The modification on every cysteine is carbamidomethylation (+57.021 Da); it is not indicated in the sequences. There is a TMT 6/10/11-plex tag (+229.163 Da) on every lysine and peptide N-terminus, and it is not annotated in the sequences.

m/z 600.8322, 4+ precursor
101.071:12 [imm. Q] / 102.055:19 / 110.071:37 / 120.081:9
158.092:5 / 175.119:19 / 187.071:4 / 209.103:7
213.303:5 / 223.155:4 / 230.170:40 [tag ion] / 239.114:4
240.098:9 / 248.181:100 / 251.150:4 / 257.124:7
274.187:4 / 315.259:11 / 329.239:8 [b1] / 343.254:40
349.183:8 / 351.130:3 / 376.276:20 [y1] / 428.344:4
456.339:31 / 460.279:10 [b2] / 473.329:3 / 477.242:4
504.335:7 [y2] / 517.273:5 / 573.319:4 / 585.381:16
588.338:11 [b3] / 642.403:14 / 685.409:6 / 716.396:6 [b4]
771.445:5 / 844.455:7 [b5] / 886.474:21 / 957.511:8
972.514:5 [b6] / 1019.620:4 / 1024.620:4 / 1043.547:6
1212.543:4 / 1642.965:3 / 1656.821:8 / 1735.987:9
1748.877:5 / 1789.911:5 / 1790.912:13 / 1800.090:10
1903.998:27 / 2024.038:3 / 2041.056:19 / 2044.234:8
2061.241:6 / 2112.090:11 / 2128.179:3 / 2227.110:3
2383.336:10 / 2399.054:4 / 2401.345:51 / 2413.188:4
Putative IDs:
1. VMQQQQQTTQQQLPQK (good, 90%)
Monoisotopic mass: 2399.2997 Da; Explained intensity: 17%; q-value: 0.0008; Measured neutral mass: 2399.300 Da; Stretches of unproven order: Q7-P14

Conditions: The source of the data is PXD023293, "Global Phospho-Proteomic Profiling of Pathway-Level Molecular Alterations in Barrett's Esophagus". Sample source (organism): Homo sapiens. Recorded for this sample: material: esophageal biopsy; multiplexed: Barrett's esophagus, paired adjacent normal and non-Barrett's control biopsies. The protease used was trypsin. The experiment used Q Exactive HF-X as its mass spectrometer. These are deconvoluted peaks, so an ion of higher charge, the precursor included, can appear at its 1+ m/z.